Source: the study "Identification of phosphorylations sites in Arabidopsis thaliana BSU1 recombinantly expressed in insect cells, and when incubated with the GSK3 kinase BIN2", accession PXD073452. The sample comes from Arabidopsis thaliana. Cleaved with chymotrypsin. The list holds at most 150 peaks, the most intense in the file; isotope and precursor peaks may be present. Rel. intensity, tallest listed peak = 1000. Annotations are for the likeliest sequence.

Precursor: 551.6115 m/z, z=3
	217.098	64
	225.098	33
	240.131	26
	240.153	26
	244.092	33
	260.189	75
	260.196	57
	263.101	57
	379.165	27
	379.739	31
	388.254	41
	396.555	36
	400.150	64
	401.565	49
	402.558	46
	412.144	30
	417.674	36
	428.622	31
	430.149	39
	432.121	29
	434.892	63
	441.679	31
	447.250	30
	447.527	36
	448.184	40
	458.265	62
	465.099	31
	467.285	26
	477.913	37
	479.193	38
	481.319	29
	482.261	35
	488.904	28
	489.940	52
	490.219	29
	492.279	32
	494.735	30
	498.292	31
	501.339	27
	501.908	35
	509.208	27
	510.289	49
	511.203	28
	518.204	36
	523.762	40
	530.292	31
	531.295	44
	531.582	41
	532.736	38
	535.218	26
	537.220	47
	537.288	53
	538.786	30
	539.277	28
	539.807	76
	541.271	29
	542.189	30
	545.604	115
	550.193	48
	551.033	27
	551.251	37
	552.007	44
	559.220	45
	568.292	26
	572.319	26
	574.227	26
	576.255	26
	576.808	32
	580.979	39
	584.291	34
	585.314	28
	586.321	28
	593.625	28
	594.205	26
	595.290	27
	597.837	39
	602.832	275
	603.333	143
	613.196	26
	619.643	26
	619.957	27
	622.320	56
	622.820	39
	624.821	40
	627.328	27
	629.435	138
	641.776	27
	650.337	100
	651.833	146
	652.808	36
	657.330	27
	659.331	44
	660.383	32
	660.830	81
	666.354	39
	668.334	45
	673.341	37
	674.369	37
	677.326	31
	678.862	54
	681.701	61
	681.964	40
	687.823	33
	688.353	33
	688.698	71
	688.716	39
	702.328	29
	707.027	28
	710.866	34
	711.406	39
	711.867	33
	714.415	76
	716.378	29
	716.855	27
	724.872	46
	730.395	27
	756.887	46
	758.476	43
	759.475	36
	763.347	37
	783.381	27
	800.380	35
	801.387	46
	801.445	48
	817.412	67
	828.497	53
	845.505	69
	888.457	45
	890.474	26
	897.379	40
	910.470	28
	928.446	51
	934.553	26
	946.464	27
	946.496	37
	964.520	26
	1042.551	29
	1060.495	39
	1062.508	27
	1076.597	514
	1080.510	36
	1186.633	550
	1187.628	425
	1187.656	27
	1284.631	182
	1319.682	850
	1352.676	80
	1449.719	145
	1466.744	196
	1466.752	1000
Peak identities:
244.092	internal DQ
260.196	y2
263.101	internal FD
379.739	y6^2
388.254	y3
448.184	internal FDQG
458.265	y8-NH3^2
501.339	y4
510.289	y9^2
530.292	y10-NH3^2
545.604	parent-H2O^3
559.220	b5-H2O
602.832	y11^2
603.333	y11^2 13C
629.435	y5
651.833	y12-NH3^2
724.872	y13-H2O^2
758.476	y6
759.475	y6 13C
828.497	y7-NH3
845.505	y7
1076.597	y10
1186.633	y11-H2O
1187.628	y11-H2O 13C
1319.682	y12
1449.719	y13-NH3
1466.752	y13
Interpretation: GEFDQGSSSEKIQKL
Reliability: confident
Modifications: none
Formula: C70H113N19O27
Monoisotopic mass: 1651.8053 Da
Mass error: +4.4 ppm
Cleavages seen: 11 of 14
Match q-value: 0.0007
Protein: Chymotrypsinogen A (P00766)
Position in protein: 69-83
Measured neutral mass: 1651.813 Da
Peptide ends: one end was not made by the enzyme
Order taken from the database: G1-E2, K14-L15